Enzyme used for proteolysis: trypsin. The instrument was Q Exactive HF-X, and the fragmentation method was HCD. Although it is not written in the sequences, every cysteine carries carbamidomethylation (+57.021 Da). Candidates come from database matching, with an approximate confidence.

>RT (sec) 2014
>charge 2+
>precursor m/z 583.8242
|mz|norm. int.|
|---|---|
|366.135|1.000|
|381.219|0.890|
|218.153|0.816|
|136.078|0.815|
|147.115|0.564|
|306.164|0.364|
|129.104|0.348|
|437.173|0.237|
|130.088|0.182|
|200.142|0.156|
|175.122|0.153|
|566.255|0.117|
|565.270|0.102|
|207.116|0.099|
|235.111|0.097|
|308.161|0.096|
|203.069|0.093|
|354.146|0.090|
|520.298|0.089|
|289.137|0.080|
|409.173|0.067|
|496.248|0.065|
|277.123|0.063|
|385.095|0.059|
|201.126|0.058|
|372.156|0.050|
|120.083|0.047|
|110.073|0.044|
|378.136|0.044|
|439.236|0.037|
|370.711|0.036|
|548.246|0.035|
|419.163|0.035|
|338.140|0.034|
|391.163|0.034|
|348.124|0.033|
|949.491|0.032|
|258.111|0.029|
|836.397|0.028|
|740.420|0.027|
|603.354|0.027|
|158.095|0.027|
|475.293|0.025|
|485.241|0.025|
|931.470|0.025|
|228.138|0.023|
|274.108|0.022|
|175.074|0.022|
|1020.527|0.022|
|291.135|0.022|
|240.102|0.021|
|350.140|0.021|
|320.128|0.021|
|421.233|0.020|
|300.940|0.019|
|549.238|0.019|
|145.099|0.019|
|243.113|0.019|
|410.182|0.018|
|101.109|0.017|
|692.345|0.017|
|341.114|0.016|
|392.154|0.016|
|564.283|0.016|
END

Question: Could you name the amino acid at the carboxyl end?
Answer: Lysine (K)

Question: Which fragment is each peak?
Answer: 101.109 [imm(K)], 110.073 [imm(H)], 129.104 [y1-H2O], 130.088 [y1-NH3], 147.115 [y1], 200.142 [y2-H2O], 201.126 [y2-NH3], 207.116 [b2-H2O], 218.153 [y2], 308.161 [b3-H2O], 370.711 [y7²⁺], 410.182 [internal HQSG], 421.233 [y8²⁺], 475.293 [y5], 564.283 [b5], 603.354 [y6], 692.345 [b6], 740.420 [y7], 836.397 [b8], 931.470 [b9-H2O], 949.491 [b9], 1020.527 [b10]

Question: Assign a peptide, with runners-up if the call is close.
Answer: [Gln->pyro-Glu]-QLTTHQSGLAK - 0.90

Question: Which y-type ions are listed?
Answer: y1, y2, y5, y6, y7 and y8.

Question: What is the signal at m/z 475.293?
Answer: The signal at m/z 475.293 corresponds to y5, namely the last 5 residues (SGLAK), charge 1+.

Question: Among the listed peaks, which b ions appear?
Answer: b5, b6, b8, b9 and b10.